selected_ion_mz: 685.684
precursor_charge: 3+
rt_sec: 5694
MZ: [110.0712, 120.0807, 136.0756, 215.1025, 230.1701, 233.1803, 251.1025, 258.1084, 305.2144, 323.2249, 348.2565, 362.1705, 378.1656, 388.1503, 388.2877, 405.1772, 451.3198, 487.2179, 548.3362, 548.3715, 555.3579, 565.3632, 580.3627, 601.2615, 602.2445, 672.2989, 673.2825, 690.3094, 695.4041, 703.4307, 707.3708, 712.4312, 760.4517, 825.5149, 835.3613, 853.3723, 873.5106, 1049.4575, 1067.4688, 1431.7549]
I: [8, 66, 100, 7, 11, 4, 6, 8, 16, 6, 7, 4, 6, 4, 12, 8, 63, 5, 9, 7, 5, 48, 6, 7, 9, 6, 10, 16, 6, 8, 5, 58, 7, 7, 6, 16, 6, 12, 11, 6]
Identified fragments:
imm F	120.0807
imm Y	136.0756
int(VD)	215.1025
b2	258.1084
cleaved tag	305.2144
int(FVD)	362.1705
int(YVD)	378.1656
b3-NH3	388.1503
b3	405.1772
y1	451.3198
b4-NH3	487.2179
y2-NH3	548.3362
y2	565.3632
b5-H2O	601.2615
b5-NH3	602.2445
b6-H2O	672.2989
b6-NH3	673.2825
b6	690.3094
y3-NH3	695.4041
y3	712.4312
y4	825.5149
b7-H2O	835.3613
b7	853.3723
b9-H2O	1049.4575
b9	1067.4688
What it could be:
1. QEFVDAYVDYIFNK[TMTpro], 0.99
Modifications: a TMTpro tag on K14
Monoisotopic mass: 2054.0321 Da
Explained intensity: 83%
Source protein: Probable E3 ubiquitin-protein ligase HERC4 (Herc4, Q5PQN1)
Residues the ladder does not order: Q1-E2, V4-A6, V8-D9

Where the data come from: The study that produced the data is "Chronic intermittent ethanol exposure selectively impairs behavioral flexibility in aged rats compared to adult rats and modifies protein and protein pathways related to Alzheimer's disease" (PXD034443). The origin of the sample is Rattus norvegicus. Sample conditions: material: hippocampus; time: young adult (8 weeks old at start); tmt mix: ethanol gavage and water gavage rats; fraction: 22. The protein sample was treated with trypsin for digestion. The instrument was Q Exactive HF.